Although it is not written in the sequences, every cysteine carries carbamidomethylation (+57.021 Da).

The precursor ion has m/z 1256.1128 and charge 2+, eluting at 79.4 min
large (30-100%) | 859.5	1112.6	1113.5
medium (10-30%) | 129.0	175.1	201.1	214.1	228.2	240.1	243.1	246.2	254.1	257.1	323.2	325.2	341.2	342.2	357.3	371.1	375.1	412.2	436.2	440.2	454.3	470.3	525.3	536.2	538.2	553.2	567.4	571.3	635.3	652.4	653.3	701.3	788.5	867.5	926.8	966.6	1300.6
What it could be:
* VNQQTVQLNADGMPGVASYYEVK (confident)
Formula: C109H171N29O37S
Theoretical neutral mass: 2510.2111 Da
Explained intensity: 58%
Cleavages seen: 12 of 22
Protein: Alanine and proline-rich secreted protein Apa (MSMEG_3618, A0QYD3)
Protein positions: 219-241
Neutral mass: 2510.211 Da
Order not fixed by the main ion series: V1-N2, V6-D11, G12-M13, P14-V16, V22-K23
Explained peaks:
y1-H2O	129.0
b2	214.1
y2-H2O	228.2
y2	246.2
b3-NH3	325.2
b3	342.2
y3-H2O	357.3
y3	375.1
b4	470.3
y4	538.2
b5-H2O	553.2
b5	571.3
b6-H2O	652.4
b6-NH3	653.3
y5	701.3
y6	788.5
y7	859.5
y10	1112.6
y10 isotope	1113.5
y12	1300.6

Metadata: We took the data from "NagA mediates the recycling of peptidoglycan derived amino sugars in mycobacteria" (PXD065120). Sample origin: Mycolicibacterium smegmatis. The sample: material: whole cells; medium: Middlebrook 7H9; time: mid-exponential phase (OD600 0.8); genotype: wild type. The digest was prepared with trypsin. Spectra from Orbitrap Fusion. Expect fragment mass errors of up to 0.5 m/z.